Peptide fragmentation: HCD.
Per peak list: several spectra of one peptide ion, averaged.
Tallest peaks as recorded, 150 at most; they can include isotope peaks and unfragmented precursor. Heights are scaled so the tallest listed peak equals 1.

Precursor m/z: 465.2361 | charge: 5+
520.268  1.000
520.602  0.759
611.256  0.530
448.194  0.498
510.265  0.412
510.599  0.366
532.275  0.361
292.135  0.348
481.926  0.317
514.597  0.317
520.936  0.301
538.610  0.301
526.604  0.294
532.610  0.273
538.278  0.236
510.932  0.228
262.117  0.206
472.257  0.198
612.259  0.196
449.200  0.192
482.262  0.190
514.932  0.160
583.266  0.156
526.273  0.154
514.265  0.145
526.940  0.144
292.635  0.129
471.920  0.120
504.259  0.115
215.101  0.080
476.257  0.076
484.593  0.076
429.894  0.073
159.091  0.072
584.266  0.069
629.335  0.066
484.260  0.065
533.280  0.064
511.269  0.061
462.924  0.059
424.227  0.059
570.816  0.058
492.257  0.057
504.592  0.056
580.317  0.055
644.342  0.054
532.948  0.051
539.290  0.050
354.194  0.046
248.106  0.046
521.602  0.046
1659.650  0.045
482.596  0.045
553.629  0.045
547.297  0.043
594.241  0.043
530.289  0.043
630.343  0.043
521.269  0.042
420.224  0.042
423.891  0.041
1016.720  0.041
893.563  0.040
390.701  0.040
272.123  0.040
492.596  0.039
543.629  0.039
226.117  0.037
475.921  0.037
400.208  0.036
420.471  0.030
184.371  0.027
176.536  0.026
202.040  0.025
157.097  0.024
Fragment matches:
y13^3+ 538.278
b2 +FN 262.117
b3 +W 448.194
b4 +Y 611.256
b4-NH3 594.241
a4 583.266
internal VDG 272.123
immonium W 159.091
b3 13C 449.200
y13^3+ 13C 538.610
a4 13C 584.266
b4 13C 612.259
Call: FNWYVDGVEVHNAKTK[+162.0528]PR (confidence 0.30) / FNWYVDGVEVHNAK[+162.0528]TKPR (confidence 0.25) / another sequence or form (confidence 0.45)